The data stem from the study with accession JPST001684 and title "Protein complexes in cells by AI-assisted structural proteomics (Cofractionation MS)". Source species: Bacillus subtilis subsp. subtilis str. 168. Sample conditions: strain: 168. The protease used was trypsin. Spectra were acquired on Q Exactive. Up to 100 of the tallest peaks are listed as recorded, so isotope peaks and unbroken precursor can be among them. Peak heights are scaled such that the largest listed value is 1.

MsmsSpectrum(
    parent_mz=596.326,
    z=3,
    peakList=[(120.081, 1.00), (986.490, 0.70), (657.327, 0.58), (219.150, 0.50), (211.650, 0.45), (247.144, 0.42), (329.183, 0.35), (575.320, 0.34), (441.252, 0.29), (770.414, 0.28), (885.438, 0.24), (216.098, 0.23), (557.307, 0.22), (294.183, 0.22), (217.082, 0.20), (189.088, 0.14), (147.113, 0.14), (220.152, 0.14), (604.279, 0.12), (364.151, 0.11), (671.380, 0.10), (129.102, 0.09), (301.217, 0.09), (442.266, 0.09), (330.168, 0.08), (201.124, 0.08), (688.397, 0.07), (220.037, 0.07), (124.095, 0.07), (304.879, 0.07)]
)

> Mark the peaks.
147.11 = y1, 294.18 = y2, 441.25 = y3, 657.33 = y5, 770.41 = y6, 885.44 = y7, 986.49 = y8, 247.14 = b2, 575.32 = b5, 688.40 = b6, 129.10 = y1-H2O, 557.31 = b5-H2O, 671.38 = b6-NH3, 219.15 = a2, 189.09 = internal TD-CO, 201.12 = internal IS, 216.10 = internal TN, 217.08 = internal TD, 329.18 = internal ITN, 330.17 = internal ITD, 364.15 = internal SEF, 442.27 = internal ITNL, 120.08 = imm(F), 220.15 = a2 iso1

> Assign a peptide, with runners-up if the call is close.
{"FVITNLITDISEFFK": "confident"}